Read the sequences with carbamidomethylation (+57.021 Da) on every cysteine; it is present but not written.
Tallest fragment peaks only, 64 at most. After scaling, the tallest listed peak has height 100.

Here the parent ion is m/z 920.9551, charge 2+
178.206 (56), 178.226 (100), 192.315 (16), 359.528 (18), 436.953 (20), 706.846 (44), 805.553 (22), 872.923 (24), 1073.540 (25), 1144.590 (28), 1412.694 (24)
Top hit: K(+114.04)WHMAYHGSNVAAVR - 0.60
Identified fragments:
y13^2+: 706.846
y11: 1144.590
y10: 1073.540
y13: 1412.694

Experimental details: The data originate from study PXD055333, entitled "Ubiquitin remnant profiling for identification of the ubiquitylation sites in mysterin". Species sampled: Homo sapiens. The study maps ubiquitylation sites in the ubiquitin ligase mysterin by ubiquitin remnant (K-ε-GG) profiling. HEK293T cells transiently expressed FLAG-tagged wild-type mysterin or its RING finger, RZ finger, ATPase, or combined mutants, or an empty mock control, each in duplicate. Experimental condition: strain: HEK293T; material: cells; genotype: mysterin RZ finger mutant (H4509A) overexpression; extract: K-ε-GG ubiquitin remnant peptide enrichment. Protease used: trypsin. Fragmentation was carried out by HCD, with Orbitrap Fusion Lumos as the instrument.